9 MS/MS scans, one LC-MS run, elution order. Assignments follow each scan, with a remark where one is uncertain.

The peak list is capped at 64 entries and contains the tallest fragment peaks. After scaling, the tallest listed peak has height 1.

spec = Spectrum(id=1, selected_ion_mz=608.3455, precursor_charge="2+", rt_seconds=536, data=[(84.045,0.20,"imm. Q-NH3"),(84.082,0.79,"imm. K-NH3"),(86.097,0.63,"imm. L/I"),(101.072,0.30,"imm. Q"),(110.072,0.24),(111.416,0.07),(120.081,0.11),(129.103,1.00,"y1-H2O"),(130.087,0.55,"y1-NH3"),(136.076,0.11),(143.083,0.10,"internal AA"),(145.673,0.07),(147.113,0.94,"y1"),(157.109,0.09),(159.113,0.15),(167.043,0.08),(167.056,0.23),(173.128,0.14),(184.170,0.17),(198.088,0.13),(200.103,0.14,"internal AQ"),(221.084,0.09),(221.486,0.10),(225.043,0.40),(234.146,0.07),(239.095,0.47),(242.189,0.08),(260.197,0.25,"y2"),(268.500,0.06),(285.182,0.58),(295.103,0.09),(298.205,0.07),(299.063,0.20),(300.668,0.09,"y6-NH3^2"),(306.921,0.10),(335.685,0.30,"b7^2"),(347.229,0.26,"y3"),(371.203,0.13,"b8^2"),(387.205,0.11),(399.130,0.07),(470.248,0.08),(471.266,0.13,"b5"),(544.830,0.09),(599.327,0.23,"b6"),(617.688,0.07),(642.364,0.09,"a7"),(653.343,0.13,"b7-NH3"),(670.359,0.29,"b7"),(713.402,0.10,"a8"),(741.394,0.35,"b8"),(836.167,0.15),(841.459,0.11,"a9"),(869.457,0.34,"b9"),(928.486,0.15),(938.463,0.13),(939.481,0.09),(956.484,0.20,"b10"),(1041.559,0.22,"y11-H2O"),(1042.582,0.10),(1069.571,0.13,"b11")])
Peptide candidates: {"RTAAAQAAQSLK": "very high"}
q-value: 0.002

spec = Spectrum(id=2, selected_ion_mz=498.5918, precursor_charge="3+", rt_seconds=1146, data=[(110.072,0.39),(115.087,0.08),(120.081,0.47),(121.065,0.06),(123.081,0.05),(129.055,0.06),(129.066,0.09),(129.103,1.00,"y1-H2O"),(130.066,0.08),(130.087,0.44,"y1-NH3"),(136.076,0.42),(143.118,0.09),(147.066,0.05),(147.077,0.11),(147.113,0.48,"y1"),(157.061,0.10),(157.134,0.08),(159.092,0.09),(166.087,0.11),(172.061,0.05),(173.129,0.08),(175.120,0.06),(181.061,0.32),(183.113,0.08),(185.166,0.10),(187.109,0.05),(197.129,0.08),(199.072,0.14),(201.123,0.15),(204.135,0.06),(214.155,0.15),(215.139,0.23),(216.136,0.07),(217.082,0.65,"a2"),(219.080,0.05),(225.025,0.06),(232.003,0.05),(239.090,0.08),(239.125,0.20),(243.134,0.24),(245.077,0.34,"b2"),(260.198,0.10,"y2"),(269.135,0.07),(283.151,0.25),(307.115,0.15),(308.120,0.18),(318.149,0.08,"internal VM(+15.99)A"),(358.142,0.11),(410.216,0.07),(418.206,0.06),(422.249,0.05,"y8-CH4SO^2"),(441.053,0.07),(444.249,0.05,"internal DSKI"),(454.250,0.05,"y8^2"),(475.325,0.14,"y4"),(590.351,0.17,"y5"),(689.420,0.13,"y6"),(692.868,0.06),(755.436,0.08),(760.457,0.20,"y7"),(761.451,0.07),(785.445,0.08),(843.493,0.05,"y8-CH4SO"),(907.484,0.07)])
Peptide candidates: {"DELEVM(+15.99)AVDSKIK with an M+1 precursor": "very high"}
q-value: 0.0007

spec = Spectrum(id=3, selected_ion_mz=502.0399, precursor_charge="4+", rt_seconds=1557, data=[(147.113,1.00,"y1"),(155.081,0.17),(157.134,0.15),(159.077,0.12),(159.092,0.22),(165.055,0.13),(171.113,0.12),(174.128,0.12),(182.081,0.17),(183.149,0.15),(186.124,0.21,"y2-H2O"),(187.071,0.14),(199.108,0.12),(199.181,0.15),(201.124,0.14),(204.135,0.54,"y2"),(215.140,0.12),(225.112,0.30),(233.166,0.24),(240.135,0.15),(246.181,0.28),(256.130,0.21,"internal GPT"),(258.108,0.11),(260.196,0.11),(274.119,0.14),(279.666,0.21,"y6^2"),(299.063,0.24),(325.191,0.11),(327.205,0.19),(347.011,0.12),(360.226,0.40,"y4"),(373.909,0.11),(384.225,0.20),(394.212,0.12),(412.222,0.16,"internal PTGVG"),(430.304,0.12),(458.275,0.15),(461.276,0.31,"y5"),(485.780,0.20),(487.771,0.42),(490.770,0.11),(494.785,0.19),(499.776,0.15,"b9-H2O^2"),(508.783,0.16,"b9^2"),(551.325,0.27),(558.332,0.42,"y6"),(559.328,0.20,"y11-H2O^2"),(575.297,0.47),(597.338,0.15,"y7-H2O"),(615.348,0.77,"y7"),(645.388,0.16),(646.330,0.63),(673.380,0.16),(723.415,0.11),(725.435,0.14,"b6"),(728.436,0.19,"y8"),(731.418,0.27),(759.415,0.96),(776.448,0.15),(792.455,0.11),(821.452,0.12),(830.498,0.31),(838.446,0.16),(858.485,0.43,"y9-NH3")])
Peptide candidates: {"ETRKPIGSFIFLGPTGVGK with an M+1 precursor": "very high"}
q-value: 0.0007

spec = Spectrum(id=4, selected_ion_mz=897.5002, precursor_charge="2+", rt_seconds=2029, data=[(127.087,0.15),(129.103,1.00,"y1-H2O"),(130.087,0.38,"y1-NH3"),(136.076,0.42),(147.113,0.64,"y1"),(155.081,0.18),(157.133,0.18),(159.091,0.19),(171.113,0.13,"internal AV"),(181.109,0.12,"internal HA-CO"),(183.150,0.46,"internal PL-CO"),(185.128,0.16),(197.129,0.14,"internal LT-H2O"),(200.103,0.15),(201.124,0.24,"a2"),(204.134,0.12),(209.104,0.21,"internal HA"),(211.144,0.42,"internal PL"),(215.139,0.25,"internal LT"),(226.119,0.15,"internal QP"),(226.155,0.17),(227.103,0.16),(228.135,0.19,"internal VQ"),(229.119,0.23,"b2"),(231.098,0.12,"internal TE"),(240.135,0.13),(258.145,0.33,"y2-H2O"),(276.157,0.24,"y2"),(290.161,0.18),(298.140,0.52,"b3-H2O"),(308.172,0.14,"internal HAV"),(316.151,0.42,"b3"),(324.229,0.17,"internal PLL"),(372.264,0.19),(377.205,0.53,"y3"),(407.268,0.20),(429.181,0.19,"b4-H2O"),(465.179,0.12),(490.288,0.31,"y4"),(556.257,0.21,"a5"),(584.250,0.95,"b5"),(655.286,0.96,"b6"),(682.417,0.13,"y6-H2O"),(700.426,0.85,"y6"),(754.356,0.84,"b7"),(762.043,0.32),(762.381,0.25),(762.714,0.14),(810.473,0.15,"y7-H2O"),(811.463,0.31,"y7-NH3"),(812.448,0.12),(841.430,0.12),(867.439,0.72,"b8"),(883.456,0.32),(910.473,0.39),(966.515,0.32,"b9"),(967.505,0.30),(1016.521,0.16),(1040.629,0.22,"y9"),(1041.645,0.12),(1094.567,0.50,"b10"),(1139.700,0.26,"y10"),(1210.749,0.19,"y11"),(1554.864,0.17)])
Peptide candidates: {"(+27.99)-SLSMHAVLVQPLLTEK": "high"}
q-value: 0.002

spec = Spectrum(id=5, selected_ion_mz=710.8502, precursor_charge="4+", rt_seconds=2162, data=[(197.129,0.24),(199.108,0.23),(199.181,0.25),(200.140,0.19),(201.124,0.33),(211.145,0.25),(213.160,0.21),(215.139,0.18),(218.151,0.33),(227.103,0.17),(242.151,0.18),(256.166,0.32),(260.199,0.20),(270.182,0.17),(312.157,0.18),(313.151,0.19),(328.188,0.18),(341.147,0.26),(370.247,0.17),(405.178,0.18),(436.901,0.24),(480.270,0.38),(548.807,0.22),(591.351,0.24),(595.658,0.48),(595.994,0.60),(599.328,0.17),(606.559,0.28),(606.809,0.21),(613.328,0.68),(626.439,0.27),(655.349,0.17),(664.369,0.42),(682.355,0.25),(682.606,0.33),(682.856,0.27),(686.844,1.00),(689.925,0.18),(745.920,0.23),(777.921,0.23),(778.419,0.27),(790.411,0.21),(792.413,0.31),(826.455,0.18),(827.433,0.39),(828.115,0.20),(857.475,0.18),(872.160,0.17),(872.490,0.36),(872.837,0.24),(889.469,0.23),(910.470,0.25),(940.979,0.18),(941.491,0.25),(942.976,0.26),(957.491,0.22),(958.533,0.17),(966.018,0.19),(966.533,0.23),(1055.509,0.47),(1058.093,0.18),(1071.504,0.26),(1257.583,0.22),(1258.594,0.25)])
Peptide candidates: no peptide assigned

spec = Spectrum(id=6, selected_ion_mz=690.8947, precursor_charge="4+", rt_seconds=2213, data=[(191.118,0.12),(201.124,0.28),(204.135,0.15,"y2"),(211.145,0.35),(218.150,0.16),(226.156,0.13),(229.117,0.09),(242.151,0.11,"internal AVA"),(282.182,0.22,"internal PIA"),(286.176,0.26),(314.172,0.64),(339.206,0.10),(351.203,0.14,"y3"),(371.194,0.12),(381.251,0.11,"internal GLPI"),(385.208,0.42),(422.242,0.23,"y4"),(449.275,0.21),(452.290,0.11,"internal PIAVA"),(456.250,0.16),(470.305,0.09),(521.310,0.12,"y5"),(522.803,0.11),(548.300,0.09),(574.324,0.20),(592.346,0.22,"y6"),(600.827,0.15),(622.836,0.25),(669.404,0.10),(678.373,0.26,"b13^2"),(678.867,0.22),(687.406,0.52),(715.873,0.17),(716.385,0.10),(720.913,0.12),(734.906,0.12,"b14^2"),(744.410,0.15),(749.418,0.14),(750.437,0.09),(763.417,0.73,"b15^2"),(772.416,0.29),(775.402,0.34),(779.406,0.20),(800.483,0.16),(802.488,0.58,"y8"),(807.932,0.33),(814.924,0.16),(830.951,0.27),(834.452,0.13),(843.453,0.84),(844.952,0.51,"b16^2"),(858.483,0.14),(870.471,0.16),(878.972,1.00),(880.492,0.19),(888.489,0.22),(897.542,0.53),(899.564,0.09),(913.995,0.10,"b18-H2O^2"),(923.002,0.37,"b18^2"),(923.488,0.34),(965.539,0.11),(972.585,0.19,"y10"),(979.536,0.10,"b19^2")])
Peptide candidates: {"MERGQARSIAVVGLGYVGLPIAVAFGK with an M+1 precursor": "high"}
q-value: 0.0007

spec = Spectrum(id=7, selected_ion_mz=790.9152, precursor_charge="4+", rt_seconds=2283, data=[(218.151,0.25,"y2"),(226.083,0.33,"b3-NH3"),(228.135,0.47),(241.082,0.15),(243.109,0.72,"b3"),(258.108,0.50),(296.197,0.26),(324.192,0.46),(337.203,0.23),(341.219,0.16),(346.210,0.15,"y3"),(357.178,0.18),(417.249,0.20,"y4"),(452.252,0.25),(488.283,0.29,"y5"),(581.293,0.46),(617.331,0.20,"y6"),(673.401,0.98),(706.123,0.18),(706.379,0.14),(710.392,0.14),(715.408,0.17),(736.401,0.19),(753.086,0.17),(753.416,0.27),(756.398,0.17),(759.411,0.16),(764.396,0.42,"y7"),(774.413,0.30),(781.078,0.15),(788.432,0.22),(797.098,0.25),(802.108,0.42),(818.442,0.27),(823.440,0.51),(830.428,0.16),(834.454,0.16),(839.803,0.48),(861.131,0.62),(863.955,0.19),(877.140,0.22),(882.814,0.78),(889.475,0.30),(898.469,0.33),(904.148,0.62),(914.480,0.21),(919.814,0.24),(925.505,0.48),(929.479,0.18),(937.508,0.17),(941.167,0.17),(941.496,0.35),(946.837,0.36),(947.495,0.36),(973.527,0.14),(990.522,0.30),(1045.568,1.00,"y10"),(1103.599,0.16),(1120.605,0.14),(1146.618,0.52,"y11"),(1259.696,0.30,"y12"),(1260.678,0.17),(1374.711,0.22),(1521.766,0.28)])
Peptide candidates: {"NGAFDTDLYQRLLAANHLTPAIFEAAQAK with an M+1 precursor": "moderate", "NGAFDTDLYQRLLAAN(+0.98)HLTPAIFEAAQAK": "very low"}
Either deamidation, or the instrument picked a heavier isotope.

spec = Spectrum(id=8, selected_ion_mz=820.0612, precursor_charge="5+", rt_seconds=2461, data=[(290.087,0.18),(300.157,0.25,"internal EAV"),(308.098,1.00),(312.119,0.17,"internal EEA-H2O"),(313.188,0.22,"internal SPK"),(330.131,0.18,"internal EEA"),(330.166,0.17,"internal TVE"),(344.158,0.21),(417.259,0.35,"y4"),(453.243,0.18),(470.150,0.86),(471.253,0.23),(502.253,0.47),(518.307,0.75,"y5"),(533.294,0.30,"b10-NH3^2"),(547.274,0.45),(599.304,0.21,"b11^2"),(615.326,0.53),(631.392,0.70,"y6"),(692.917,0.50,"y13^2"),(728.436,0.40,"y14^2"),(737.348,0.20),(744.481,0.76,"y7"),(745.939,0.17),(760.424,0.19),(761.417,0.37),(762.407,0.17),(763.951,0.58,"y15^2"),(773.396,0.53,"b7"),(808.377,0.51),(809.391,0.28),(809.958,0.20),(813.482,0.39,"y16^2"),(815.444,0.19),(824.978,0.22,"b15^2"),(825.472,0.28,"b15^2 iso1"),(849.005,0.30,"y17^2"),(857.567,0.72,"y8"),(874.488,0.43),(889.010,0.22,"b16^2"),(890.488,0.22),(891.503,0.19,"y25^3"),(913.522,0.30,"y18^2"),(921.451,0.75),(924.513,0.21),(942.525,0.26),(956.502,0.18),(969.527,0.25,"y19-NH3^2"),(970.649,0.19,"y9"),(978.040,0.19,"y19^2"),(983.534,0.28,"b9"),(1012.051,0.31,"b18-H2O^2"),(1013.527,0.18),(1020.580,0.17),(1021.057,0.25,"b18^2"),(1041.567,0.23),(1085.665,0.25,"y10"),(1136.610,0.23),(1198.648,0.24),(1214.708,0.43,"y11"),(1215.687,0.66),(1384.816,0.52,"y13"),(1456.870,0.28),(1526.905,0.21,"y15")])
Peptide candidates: {"ASPKEM(+15.99)LPLVDKPLIQYTVEEAVAAGIEDIIIITGRGK with an M+2 precursor": "very high"}
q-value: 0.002

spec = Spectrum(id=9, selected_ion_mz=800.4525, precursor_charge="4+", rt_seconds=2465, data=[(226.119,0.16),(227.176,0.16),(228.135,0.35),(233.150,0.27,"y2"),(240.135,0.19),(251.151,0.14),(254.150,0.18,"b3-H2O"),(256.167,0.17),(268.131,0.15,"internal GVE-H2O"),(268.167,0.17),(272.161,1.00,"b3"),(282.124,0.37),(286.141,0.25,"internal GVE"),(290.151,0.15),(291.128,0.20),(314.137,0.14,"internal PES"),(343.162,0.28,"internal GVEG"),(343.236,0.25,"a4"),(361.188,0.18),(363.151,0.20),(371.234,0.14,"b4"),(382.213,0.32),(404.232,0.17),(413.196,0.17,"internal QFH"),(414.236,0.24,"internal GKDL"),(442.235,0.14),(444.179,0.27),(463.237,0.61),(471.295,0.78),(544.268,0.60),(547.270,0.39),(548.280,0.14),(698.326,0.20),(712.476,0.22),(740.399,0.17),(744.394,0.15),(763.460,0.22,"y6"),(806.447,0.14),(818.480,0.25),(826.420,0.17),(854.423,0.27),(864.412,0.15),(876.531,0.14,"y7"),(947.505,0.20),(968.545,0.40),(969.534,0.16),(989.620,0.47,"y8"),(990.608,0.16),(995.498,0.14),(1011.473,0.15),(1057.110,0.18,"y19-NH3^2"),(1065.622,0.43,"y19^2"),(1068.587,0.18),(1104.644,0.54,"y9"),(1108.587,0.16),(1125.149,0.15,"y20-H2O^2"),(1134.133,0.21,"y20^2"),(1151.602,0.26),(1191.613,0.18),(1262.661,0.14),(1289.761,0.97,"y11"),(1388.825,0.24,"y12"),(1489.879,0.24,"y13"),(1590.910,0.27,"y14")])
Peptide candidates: {"TLGVEGVQFHPESILTTVGKDLLRNFLTL with an M+1 precursor": "high"}
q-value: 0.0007

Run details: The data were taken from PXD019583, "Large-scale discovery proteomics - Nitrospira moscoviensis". organism=Nitrospira moscoviensis. Sample details: strain: M-1; genome: NZ_CP011801.1; material: cells; medium: NOB mineral salts medium with nitrite; setting: membrane bioreactor, steady state; extract: membrane protein fraction (DDM solubilised). The digestion used trypsin. What were the spectra measured on? Q Exactive.